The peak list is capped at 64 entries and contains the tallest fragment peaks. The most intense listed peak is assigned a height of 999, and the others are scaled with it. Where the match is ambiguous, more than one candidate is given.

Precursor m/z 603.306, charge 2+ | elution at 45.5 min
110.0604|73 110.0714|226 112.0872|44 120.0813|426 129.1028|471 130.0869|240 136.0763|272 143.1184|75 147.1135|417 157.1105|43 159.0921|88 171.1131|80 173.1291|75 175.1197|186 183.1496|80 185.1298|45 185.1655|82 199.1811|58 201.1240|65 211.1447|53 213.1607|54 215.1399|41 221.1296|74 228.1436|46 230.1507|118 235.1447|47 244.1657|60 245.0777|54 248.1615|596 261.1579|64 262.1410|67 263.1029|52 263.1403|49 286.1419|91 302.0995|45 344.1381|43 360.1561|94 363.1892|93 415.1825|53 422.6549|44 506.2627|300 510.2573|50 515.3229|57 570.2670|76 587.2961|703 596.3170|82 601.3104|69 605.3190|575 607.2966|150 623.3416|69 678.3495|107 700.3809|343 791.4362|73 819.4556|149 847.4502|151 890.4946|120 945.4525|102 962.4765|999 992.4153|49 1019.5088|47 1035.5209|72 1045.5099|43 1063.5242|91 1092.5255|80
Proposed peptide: LGDELATPFDK, probability 99%
Elemental formula: C54H84N12O19 | Calculated mass: 1204.5976 Da | Intensity explained: 28% | Precursor neutral mass: 1204.597 Da | Stretches of unproven order: A6-T7, P8-F9
Marked peaks:
120.0813	Imm-F
129.1028	y1-H2O
130.0869	y1-NH3
143.1184	a2
147.1135	y1
171.1131	b2
262.1410	y2
286.1419	b3
302.0995	internal GDE
360.1561	internal PFD
415.1825	b4
506.2627	y4
510.2573	b5-H2O
678.3495	y6
791.4362	y7
1092.5255	y10

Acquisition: Protein digestion was performed with trypsin. Fragmented by HCD.